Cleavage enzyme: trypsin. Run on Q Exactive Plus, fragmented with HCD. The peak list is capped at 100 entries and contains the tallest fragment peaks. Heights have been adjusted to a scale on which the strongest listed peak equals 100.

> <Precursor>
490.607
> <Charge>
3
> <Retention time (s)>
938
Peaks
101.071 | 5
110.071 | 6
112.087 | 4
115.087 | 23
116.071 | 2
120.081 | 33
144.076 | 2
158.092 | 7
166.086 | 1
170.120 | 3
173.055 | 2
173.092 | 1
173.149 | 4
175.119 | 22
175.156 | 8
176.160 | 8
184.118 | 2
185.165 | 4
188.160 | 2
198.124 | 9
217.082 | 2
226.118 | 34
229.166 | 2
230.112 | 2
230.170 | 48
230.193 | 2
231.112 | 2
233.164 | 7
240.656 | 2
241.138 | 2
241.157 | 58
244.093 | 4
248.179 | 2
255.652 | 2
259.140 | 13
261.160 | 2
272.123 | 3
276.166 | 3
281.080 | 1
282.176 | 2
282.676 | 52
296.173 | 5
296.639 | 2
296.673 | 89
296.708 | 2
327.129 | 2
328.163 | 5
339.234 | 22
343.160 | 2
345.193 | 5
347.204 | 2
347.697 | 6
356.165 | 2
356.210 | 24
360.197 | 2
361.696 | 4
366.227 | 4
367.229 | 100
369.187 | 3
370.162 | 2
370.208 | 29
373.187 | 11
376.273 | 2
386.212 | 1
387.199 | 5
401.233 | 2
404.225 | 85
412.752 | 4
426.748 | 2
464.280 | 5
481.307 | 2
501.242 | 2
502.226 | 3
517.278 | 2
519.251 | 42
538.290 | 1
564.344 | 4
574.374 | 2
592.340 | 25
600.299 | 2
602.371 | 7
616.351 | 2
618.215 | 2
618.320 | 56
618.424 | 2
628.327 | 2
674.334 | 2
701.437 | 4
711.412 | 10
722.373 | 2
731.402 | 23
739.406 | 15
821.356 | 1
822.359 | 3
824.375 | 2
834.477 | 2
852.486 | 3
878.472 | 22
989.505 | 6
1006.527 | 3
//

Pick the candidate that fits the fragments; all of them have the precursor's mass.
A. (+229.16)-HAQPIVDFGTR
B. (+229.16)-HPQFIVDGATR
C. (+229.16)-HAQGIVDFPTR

B: (+229.16)-HPQFIVDGATR. Matched fragment ions of the b and y series: 5 for A, 18 for B and 4 for C.

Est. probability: 0.99
Annotation: 101.07 [imm Q]; 110.07 [imm H]; 112.09 [imm R-NH3]; 120.08 [imm F]; 158.09 [y1-NH3+]; 173.06 [internal DG]; 173.09 [internal AT]; 175.12 [y1+]; 184.12 [b1++]; 198.12 [internal PQ-CO]; 226.12 [internal PQ]; 230.11 [internal GAT]; 230.17 [tag ion]; 233.16 [internal FI-CO]; 244.09 [internal DGA]; 259.14 [y2-NH3+]; 261.16 [internal FI]; 272.12 [internal VDG]; 276.17 [y2+]; 296.67 [b3++]; 339.23 [a1+]; 343.16 [internal VDGA]; 347.20 [y3+]; 361.70 [b4-NH3++]; 367.23 [b1+]; 370.21 [b4++]; 373.19 [internal PQF]; 386.21 [y4-H2O+]; 387.20 [y4-NH3+]; 404.23 [y4+]; 426.75 [b5++]; 464.28 [b2+]; 501.24 [y5-H2O+]; 502.23 [y5-NH3+]; 519.25 [y5+]; 564.34 [a3+]; 592.34 [b3+]; 618.32 [y6+]; 711.41 [a4+]; 731.40 [y7+]; 739.41 [b4+]; 834.48 [b5-H2O+]; 852.49 [b5+]; 878.47 [y8+]; 989.51 [y9-NH3+]; 1006.53 [y9+]